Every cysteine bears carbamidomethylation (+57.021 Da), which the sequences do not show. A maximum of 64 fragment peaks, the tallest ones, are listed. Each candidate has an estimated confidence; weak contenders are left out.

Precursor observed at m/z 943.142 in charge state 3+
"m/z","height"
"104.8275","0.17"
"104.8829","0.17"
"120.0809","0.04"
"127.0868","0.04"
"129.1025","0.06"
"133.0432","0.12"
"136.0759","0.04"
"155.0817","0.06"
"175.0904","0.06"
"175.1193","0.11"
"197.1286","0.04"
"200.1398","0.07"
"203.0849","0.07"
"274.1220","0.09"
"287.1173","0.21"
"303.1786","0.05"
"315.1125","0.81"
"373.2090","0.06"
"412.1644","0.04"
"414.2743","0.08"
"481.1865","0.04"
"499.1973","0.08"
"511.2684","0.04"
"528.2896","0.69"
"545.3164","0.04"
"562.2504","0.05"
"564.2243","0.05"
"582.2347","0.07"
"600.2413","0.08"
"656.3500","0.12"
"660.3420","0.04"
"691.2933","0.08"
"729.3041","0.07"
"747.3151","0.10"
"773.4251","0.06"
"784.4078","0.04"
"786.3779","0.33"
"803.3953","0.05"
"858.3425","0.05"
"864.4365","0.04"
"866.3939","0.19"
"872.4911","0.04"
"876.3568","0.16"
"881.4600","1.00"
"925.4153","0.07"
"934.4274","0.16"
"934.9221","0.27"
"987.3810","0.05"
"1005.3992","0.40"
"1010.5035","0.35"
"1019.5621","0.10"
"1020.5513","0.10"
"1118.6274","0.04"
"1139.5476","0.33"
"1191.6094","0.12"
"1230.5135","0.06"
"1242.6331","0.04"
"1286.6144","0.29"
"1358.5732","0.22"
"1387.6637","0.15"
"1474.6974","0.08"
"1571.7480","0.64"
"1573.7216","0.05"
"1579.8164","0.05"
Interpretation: AMAATPADVKEYPNSYVFVIDMPGLK - 90%
PTMs: none; Calculated mass: 2826.3972 Da; Intensity explained: 17%; Bonds covered: 11 of 25
Matched peaks: {"y4": 414.2743, "y5": 545.3164, "y6": 660.3420, "y7": 773.4251, "y8": 872.4911, "y9": 1019.5621, "y10": 1118.6274, "y14": 1579.8164, "y21++": 1191.6094, "b2": 203.0849, "b3": 274.1220, "y1-H2O": 129.1025, "y5-NH3": 528.2896, "a2": 175.0904, "immonium F": 120.0809, "immonium Y": 136.0759}

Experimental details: The sample: material: tempeh; extract: SDS lysate, S-Trap tryptic peptides. Cleavage enzyme: trypsin. Peptides were fragmented with HCD and the spectra were recorded on Orbitrap Exploris 480.